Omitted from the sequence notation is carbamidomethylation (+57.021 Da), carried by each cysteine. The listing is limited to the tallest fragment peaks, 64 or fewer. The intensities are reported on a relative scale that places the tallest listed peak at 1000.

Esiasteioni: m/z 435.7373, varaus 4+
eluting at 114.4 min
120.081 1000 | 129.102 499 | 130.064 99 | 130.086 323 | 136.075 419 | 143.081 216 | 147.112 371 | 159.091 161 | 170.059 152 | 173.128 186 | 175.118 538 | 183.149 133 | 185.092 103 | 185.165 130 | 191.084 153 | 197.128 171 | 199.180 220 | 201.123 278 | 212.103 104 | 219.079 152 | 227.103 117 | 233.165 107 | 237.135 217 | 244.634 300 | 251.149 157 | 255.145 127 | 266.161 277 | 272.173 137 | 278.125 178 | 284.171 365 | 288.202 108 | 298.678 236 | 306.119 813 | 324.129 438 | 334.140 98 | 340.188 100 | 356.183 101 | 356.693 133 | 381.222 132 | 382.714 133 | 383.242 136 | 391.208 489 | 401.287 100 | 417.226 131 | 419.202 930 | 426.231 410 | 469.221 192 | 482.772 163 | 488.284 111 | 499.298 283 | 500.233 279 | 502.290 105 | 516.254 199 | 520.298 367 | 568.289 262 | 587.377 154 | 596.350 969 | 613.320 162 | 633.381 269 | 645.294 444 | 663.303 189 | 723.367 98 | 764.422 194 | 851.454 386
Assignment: EGHLPEILSMIHVHK
Conf.: 0.99
Mods: none
Precursor mass error: +0.7 ppm
Explained intensity: 45%
Neutral mass: 1738.920 Da
Peak identities:
419.202: b4-18
306.119: b3-18
129.102: y1-18
645.294: b6-18
324.129: b3
426.231: y7(2+)
851.454: y7
147.112: y1
520.298: y4
284.171: y2
130.086: y1-17
266.161: y2-18
633.381: y5
516.254: b5-18
764.422: y6
469.221: internal-SMIH
663.303: b6
482.772: y8(2+)
383.242: y3
382.714: y6(2+)
417.226: y7-18(2+)
502.290: y4-18
340.188: internal-LPE

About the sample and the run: The sample comes from Mus musculus. Recorded for this sample: genotype: wild type. The digesting enzyme was trypsin. Instrument = Q Exactive Plus; fragmentation = HCD.